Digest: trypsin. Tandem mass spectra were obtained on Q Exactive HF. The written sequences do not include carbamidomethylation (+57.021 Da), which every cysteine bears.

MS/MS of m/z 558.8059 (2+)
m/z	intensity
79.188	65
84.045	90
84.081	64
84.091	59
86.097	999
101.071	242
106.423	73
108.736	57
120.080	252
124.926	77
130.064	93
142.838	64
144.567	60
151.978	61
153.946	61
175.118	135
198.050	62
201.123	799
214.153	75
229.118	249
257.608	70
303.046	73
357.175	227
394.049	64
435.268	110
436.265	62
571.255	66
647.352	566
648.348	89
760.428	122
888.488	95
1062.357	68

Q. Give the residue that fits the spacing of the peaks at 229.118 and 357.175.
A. The gap equals 128.057 and corresponds to glutamine (Q), which has a residue mass of 128.059.

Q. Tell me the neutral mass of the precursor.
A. 1115.597 Da, found by subtracting 1.00728 from the m/z and multiplying the difference by 2.

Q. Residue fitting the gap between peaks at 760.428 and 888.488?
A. Difference 128.060, in line with glutamine (Q) (residue mass 128.059).

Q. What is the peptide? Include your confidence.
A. DIQIPDFLR, high

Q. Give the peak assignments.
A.
Imm-Q-NH3 84.05
Imm-L/I 86.10
Imm-Q 101.07
Imm-F 120.08
y1 175.12
a2 201.12
b2 229.12
b3 357.18
y3 435.27
y5 647.35
y6 760.43
y7 888.49

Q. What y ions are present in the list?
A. y1, y3, y5, y6 and y7.

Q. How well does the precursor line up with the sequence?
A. Compared with the calculated m/z (558.8060), the error amounts to -0.2 ppm.

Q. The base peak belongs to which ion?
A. At m/z 86.097 the ion is Imm-L/I, which denotes the immonium ion of leucine or isoleucine.

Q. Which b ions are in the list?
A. b2 and b3.